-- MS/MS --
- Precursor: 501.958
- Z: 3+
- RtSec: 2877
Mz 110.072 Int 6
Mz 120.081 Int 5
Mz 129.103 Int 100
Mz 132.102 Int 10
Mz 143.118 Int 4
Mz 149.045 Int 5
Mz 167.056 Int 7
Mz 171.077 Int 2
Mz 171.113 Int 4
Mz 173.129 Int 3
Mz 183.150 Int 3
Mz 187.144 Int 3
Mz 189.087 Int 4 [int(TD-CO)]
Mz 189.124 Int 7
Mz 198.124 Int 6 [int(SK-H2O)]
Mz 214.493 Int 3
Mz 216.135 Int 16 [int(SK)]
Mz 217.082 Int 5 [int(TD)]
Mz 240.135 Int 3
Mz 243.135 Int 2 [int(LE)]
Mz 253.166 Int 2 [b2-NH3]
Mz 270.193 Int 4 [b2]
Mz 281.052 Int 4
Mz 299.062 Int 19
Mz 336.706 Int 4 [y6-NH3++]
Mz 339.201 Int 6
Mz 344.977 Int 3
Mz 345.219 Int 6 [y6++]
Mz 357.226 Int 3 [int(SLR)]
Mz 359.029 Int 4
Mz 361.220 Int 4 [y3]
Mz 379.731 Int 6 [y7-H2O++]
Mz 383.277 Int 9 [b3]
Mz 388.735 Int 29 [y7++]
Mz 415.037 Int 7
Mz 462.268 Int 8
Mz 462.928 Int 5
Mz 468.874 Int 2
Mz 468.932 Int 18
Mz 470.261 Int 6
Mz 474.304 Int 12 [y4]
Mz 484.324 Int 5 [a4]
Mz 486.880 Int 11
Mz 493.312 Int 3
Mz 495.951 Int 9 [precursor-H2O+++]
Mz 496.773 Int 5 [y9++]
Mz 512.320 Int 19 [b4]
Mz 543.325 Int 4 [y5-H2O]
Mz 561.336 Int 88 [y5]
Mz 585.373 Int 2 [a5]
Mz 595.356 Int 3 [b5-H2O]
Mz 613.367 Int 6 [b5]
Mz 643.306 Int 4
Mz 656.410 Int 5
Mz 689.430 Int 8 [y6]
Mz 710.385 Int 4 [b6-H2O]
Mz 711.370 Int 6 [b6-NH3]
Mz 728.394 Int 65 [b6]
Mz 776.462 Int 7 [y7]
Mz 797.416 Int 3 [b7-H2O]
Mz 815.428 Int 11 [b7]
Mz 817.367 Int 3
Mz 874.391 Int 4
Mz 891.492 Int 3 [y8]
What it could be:
* RLLETDSKSLRSV (prob. 0.99)
Elemental formula: C63H114N20O22
Share of listed intensity explained: 57%
Bonds covered: 9 of 12
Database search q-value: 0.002
Neutral mass: 1502.852 Da

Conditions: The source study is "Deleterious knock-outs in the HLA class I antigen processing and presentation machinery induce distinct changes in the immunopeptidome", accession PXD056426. The specimen is from Homo sapiens. These are peptides measured without any protease digest. Peptides were fragmented with HCD and the spectra were recorded on Q Exactive HF.